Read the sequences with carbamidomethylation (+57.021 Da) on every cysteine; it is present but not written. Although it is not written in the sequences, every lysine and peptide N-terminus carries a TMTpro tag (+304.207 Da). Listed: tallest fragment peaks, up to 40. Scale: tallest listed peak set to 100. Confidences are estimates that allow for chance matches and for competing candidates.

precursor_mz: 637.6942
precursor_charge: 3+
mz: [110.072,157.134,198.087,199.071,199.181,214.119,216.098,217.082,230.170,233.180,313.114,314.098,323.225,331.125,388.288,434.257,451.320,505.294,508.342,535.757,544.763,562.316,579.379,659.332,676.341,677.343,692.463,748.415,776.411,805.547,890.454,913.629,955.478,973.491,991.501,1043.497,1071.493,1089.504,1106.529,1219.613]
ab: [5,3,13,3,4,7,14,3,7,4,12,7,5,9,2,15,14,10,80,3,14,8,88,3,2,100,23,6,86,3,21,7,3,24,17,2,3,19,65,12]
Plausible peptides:
1. EAGDVNTDLIAGK: 99%
Modifications: only the fixed ones
Calculated monoisotopic mass: 1910.0606 Da
Precursor error: +0.1 ppm
Bonds covered: 12 of 12
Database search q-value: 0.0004
Protein match: Monocarboxylate transporter 1 (SLC16A1, A0A9F2QXL6)
Protein's organism: Python bivittatus
Order not fixed by the main ion series: none
Ion assignments: 198.087 internal NT-H2O; 199.071 internal TD-H2O; 214.119 internal VN; 216.098 internal NT; 217.082 internal TD; 313.114 internal NTD-H2O; 331.125 internal NTD; 434.257 b1; 451.320 y1; 505.294 b2; 508.342 y2; 562.316 b3; 579.379 y3; 659.332 b4-H2O; 677.343 b4; 692.463 y4; 748.415 a5; 776.411 b5; 805.547 y5; 890.454 b6; 973.491 b7-H2O; 991.501 b7; 1089.504 b8-NH3; 1106.529 b8; 1219.613 b9

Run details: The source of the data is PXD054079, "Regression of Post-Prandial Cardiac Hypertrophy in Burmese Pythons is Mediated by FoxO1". The sample derives from Python bivittatus. Experimental condition: material: heart ventricle tissue; mixed: pooled feeding timepoints (TMT multiplex). The proteins were cleaved with trypsin. For these measurements the instrument was Q Exactive HF-X. These are deconvoluted peaks, so an ion of higher charge, the precursor included, can appear at its 1+ m/z.